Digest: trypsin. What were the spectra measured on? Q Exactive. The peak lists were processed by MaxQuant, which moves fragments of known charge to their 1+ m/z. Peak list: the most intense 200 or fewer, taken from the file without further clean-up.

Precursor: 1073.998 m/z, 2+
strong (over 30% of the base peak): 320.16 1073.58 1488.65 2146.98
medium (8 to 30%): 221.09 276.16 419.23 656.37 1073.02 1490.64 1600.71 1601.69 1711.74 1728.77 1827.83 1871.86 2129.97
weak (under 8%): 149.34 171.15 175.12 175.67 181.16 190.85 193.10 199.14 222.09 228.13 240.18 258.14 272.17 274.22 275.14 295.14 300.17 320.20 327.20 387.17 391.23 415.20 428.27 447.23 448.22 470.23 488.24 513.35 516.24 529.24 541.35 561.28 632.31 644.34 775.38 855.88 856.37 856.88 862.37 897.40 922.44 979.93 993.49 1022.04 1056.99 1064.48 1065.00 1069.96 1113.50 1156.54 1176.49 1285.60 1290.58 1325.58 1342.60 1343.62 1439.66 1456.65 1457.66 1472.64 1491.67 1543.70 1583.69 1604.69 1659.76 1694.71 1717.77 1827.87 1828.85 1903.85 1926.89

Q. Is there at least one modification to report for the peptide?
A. No.

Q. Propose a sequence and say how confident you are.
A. GYVVQGSNGEYAFMRPDEK - 99%

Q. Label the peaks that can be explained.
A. 276.16 [y_2], 488.24 [y_4], 644.34 [y_5], 775.38 [y_6], 922.44 [y_7], 993.49 [y_8], 1156.54 [y_9], 1285.60 [y_10], 1342.60 [y_11], 1456.65 [y_12], 1543.70 [y_13], 1600.71 [y_14], 1728.77 [y_15], 1827.83 [y_16], 1926.89 [y_17], 221.09 [b_2], 320.16 [b_3], 419.23 [b_4], 1659.76 [b_15], 1871.86 [b_17], 258.14 [y_2-H2O], 470.23 [y_4-H2O], 1325.58 [y_11-NH3], 1583.69 [y_14-NH3], 1711.74 [y_15-NH3], 855.88 [y_15-H2O 2+], 856.37 [y_15-NH3 2+], 193.10 [a_2], 391.23 [a_4], 1065.00 [parent-H2O 2+], 2146.98 [parent], 171.15 [internal VV-CO], 199.14 [internal VV], 228.13 [internal VQ], 327.20 [internal VVQ], 387.17 [internal QGSN], 222.09 [b_2 isotope], 856.88 [y_15-NH3 2+ isotope], 1457.66 [y_12 isotope]

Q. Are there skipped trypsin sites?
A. None.